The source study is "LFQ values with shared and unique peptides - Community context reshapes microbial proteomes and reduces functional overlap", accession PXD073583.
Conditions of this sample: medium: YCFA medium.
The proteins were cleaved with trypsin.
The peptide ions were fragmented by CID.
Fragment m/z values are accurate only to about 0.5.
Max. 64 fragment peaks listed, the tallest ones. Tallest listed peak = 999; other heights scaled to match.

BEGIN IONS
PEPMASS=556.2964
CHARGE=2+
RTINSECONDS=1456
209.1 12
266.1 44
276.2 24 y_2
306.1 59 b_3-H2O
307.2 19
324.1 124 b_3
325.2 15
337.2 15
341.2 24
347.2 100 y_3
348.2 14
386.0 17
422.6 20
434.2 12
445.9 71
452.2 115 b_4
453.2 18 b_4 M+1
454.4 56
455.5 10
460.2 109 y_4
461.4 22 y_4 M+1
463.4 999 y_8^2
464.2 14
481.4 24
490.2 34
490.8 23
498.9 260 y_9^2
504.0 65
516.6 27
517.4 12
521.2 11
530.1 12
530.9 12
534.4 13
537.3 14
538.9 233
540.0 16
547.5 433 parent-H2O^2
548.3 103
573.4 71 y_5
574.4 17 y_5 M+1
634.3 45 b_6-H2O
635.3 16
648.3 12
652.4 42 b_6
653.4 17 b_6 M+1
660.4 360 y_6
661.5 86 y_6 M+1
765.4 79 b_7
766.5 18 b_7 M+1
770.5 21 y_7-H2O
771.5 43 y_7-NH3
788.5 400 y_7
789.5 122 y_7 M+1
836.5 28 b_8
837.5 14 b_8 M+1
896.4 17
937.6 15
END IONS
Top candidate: DAHQSLIATR - 99%
Modified residues: none; Error: +0.1 ppm; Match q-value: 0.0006; Precursor neutral mass: 1110.578 Da; Stretches of unproven order: T9-R10